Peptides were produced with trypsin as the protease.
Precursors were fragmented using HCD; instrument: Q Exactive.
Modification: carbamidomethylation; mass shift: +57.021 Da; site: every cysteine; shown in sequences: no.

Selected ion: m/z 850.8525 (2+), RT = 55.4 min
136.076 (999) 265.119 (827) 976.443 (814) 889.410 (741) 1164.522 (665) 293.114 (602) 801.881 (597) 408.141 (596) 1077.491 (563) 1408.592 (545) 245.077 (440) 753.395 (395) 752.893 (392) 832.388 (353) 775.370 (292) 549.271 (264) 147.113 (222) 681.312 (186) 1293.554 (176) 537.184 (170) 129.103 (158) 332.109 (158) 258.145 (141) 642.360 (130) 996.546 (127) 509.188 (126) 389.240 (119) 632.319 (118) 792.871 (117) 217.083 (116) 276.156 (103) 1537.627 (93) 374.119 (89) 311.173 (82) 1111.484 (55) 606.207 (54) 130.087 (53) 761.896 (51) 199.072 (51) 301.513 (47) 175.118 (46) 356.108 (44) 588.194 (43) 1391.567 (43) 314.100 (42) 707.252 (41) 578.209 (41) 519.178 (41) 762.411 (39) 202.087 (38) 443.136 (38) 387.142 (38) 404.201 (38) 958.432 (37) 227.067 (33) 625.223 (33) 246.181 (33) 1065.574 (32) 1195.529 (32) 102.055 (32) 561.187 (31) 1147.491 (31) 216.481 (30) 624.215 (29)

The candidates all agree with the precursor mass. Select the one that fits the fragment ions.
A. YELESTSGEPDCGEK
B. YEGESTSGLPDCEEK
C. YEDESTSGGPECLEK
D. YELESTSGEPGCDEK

C: YEDESTSGGPECLEK. Ion types: b and y; matched: 5 for A, 5 for B, 17 for C and 5 for D.

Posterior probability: 0.99
Fragment assignments: y(1) at 147.113; y(2) at 276.156; y(3) at 389.240; y(4) at 549.271; y(6) at 775.370; y(7) at 832.388; y(8) at 889.410; y(9) at 976.443; y(10) at 1077.491; y(11) at 1164.522; y(12) at 1293.554; y(13) at 1408.592; y(14) at 1537.627; b(2) at 293.114; b(3) at 408.141; b(4) at 537.184; b(5) at 624.215; y(1)-H2O at 129.103; y(1)-NH3 at 130.087; y(2)-H2O at 258.145; y(9)-H2O at 958.432; y(11)-NH3 at 1147.491; y(13)-NH3 at 1391.567; b(4)-H2O at 519.178; b(5)-H2O at 606.207; b(6)-H2O at 707.252; a(2) at 265.119; a(4) at 509.188; internal ES-H2O at 199.072; internal ES at 217.083; internal ED-H2O at 227.067; internal ED at 245.077; internal DES-H2O at 314.100; internal DES at 332.109; internal EDE-H2O at 356.108; internal EDE at 374.119; imm. E at 102.055; imm. Y at 136.076